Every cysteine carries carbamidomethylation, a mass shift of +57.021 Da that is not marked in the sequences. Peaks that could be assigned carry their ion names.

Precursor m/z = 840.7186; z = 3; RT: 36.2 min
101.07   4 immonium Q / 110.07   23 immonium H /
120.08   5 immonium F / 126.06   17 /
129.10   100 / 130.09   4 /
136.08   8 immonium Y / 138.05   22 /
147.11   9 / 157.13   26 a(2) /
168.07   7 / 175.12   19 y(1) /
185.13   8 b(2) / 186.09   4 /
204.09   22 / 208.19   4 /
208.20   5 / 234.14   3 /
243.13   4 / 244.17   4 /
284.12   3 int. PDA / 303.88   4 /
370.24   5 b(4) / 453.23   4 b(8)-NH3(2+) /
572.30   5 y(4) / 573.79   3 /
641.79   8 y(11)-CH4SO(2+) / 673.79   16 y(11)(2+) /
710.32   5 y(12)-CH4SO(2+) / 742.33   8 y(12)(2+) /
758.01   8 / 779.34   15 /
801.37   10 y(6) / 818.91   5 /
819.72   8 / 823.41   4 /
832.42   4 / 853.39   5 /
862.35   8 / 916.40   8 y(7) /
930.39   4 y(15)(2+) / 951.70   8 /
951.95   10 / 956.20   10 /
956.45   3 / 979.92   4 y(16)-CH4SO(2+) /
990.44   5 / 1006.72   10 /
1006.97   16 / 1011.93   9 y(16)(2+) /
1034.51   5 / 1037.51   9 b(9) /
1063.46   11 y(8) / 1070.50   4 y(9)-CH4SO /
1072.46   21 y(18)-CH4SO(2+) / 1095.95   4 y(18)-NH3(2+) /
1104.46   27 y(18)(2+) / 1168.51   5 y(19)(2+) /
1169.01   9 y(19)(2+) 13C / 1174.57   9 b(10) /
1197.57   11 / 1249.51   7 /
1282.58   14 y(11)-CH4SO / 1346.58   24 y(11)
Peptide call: ALKGQYNFDHPDAFDNDLM[Oxidation]HR
Confidence: 99%
Also possible: none in contention
Molecular formula: C110H158N32O35S | Calculated monoisotopic mass: 2519.1288 Da | Share of listed intensity explained: 47% | Backbone bonds with an ion: 12 of 20 | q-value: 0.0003 | Source protein: Uridine-cytidine kinase 1 (UCK1, Q9HA47) | Order not shown by the fragments: A1-L2, N7-D9, P11-A13, N16-D17, L18-H20

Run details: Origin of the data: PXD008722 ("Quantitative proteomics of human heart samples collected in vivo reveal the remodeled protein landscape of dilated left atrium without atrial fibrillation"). Sample from Homo sapiens. Recorded for this sample: material: right atrium biopsy; clinical group: mitral valve regurgitation; fraction: 1. Enzymatic digestion was performed using trypsin. MS instrument: Q Exactive | fragmentation: HCD.